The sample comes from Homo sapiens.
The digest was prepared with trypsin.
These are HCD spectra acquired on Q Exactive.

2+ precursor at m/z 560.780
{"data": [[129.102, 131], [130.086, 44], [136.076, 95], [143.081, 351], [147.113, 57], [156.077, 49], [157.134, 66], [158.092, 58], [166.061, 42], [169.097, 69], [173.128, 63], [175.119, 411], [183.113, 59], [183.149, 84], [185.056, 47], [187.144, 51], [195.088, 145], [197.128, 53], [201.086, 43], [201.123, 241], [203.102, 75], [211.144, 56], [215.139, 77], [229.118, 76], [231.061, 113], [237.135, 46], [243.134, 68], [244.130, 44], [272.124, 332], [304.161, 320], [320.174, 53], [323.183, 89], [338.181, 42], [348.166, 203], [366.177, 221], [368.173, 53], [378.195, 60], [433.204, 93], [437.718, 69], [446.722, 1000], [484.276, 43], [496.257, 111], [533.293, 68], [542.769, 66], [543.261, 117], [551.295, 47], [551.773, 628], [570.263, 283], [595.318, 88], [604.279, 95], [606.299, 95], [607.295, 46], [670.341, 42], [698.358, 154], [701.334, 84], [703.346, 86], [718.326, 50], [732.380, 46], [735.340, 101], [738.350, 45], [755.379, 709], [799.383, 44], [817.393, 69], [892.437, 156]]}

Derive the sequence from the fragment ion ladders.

The precursor sits at m/z 560.780 with charge 2+, so the neutral mass is 1119.545 Da.

y ions read from the C-terminal end; the starting point is water plus a proton (19.018):
y1 175.119: +156.101 = R
y2 304.161: +129.042 = E
y3 433.204: +129.043 = E
y4 570.263: +137.059 = H
y5 698.358: +128.095 = K
y6 755.379: +57.021 = G
y7 892.437: +137.058 = H
From the end of the y ladder to the whole peptide (MH+): 228.12 = possibly D + L/I, or E + V (order not shown)

The b series is read from the N-terminus and starts from a proton (1.007):
b2 229.118: +228.111 = possibly D + L/I, or E + V, or M + P (order not shown)
b3 366.177: +137.059 = H
b5 551.295: +185.118 = possibly G + K (order not shown)
b7 817.393: +266.098 = possibly E + H (order not shown)
MH+ - H2O - last b ion: 285.15 = possibly E + R, or V + W (order not shown)

Reading, N- to C-terminus: [228.111]HGKHEER (unresolved stretches are given as masses).

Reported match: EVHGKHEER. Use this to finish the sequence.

EV accounts for the 228.111 gap (calc. 228.111).
The peptide's calculated mass is 1119.542 Da.

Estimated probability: 0.99
Assigned peaks: 158.092 [y1-NH3] | 175.119 [y1] | 195.088 [int(HG)] | 201.123 [a2] | 229.118 [b2] | 237.135 [int(VH)] | 304.161 [y2] | 323.183 [int(HGK)] | 338.181 [a3] | 348.166 [b3-H2O] | 366.177 [b3] | 378.195 [y6^2] | 433.204 [y3] | 437.718 [y7-H2O^2] | 446.722 [y7^2] | 496.257 [y8^2] | 551.295 [b5] | 551.773 [precursor-H2O^2] | 570.263 [y4] | 670.341 [b6-H2O] | 698.358 [y5] | 738.350 [y6-NH3] | 755.379 [y6] | 799.383 [b7-H2O] | 817.393 [b7] | 892.437 [y7]